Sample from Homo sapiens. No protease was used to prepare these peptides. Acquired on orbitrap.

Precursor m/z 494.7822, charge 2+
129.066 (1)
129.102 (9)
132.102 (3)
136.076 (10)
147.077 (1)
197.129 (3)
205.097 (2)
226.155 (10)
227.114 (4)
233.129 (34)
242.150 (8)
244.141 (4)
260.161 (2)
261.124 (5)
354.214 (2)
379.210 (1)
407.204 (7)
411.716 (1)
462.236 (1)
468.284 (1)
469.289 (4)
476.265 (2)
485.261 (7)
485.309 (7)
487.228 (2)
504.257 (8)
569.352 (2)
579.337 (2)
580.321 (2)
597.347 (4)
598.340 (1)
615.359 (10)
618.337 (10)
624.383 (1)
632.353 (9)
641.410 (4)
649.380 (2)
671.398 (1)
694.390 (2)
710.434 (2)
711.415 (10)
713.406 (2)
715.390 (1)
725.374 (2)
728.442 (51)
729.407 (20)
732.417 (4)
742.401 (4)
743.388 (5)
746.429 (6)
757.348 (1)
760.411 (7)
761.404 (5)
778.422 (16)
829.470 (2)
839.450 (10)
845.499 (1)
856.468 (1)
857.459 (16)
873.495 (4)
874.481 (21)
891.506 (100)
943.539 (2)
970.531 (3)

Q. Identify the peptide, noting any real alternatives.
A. PYSRPKQL (99%)

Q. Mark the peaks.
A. 132.102 -> y1, 136.076 -> immonium Y, 226.155 -> int(PK), 233.129 -> a2, 242.150 -> y2-H2O, 244.141 -> int(SR), 260.161 -> y2, 261.124 -> b2, 354.214 -> int(PKQ), 407.204 -> int(YSR), 468.284 -> y4-NH3, 469.289 -> int(SRPK), 476.265 -> a4, 485.309 -> y4, 487.228 -> b4-NH3, 504.257 -> b4, 624.383 -> y5-NH3, 641.410 -> y5, 710.434 -> y6-H2O, 711.415 -> y6-NH3, 728.442 -> y6, 729.407 -> b6, 829.470 -> a7, 839.450 -> b7-H2O, 857.459 -> b7, 873.495 -> y7-H2O, 874.481 -> y7-NH3, 891.506 -> y7